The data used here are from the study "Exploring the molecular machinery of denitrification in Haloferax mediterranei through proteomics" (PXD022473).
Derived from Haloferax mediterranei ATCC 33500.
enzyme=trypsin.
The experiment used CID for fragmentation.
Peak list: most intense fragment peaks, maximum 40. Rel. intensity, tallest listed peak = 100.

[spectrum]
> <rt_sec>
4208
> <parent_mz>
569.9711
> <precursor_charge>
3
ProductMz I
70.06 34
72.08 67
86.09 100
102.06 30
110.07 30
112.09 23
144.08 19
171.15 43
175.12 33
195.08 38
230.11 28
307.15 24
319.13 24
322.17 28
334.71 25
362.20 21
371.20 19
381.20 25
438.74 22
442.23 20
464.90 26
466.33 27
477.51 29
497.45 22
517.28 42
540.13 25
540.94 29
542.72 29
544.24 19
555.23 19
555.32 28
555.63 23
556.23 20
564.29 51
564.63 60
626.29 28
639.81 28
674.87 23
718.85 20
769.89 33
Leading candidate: no confident match
Neutral mass: 1706.891 Da